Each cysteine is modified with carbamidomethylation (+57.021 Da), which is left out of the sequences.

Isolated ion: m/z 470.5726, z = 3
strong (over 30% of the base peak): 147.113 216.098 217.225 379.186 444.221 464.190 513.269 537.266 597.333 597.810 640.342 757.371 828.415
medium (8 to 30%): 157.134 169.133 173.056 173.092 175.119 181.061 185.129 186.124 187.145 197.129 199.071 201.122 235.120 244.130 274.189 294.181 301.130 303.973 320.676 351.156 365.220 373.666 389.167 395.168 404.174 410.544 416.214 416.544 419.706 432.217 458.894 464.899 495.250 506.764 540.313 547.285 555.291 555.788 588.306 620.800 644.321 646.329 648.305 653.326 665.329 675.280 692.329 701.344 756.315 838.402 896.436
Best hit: SQTAALHSTPPGDK
Assignment confidence: 99%
Runners-up: none in contention
Mods: none; Formula: C59H96N18O22; Precursor mass error: +0.9 ppm; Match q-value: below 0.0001; Organism: Bos taurus
Explained peaks: 147.113 -> y1, 199.071 -> b2-NH3, 216.098 -> b2, 244.130 -> y2-H2O, 416.214 -> y4, 419.706 -> y8^2, 464.899 -> parent-NH3^3, 513.269 -> y5, 547.285 -> y11^2, 597.810 -> y12^2, 653.326 -> y13-NH3^2, 701.344 -> y7, 838.402 -> y8

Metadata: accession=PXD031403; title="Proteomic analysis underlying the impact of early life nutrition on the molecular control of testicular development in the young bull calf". The sample analysed here came from Bos taurus. Recorded for this sample: material: testes parenchyma. Digest: trypsin. The instrument was Q Exactive, and the fragmentation method was HCD.